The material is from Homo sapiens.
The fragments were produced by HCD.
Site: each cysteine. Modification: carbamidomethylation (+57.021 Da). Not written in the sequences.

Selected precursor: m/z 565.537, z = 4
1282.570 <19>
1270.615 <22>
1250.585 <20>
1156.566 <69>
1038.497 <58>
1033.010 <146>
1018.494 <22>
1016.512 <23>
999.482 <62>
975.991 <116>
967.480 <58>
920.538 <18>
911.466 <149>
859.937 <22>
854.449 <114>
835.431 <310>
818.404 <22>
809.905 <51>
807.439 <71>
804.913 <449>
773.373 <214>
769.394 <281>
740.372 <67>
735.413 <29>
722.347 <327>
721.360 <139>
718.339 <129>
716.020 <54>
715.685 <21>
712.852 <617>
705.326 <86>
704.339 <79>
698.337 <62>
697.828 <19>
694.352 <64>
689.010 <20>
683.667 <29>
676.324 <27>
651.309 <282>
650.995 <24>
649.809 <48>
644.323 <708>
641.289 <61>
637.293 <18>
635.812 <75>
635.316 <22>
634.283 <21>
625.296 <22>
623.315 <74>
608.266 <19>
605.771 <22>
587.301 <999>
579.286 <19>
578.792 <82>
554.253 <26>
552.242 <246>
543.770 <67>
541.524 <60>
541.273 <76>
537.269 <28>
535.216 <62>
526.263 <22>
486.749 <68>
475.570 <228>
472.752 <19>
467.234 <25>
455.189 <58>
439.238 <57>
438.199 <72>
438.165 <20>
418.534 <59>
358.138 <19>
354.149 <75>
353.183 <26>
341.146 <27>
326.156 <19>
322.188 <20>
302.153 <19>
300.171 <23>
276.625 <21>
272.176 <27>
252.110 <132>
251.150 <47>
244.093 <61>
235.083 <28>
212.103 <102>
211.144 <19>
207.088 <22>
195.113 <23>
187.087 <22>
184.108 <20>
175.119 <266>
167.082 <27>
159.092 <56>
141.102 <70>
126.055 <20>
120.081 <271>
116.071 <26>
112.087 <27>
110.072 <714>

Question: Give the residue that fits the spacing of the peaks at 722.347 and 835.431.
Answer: A difference of 113.084 is observed; it matches leucine or isoleucine (L/I), residue mass 113.084.

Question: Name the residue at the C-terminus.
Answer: Residue: arginine (R).

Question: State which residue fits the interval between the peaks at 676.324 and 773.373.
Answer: The distance between the peaks is 97.049, which fits the residue mass of proline (P), 97.053.

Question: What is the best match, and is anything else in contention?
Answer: PPNENVAIHNPFRPWWER
Probability correct: 0.99

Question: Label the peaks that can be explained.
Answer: 110.072 [immonium H] | 112.087 [immonium R-NH3] | 120.081 [immonium F] | 159.092 [immonium W] | 175.119 [y1] | 184.108 [internal PN-CO] | 195.113 [b2] | 212.103 [internal PN] | 244.093 [internal NE] | 251.150 [internal IH] | 252.110 [internal HN] | 322.188 [internal AIH] | 341.146 [internal PNE] | 358.138 [internal NEN] | 438.199 [b4] | 455.189 [internal PNEN] | 475.570 [y10^3] | 486.749 [b9^2] | 535.216 [b5-NH3] | 541.273 [y17^4] | 541.524 [y17^4+i] | 543.770 [b10^2] | 552.242 [b5] | 554.253 [internal PNENV] | 578.792 [y8-NH3^2] | 587.301 [y8^2] | 623.315 [a6] | 625.296 [internal PNENVA] | 634.283 [b6-NH3] | 635.316 [y9-H2O^2] | 635.812 [y9-NH3^2] | 644.323 [y9^2] | 650.995 [y15^3] | 651.309 [b6] | 676.324 [y4] | 689.010 [y16^3] | 694.352 [a7] | 704.339 [b7-H2O] | 705.326 [b7-NH3] | 712.852 [y10^2] | 721.360 [y17^3] | 722.347 [b7] | 769.394 [y11^2] | 773.373 [y5] | 804.913 [y12^2] | 807.439 [a8] | 818.404 [b8-NH3] | 835.431 [b8] | 854.449 [y13^2] | 911.466 [y14^2] | 967.480 [y15-NH3^2] | 975.991 [y15^2] | 1033.010 [y16^2] | 1156.566 [y8-NH3] | 1270.615 [y9-NH3]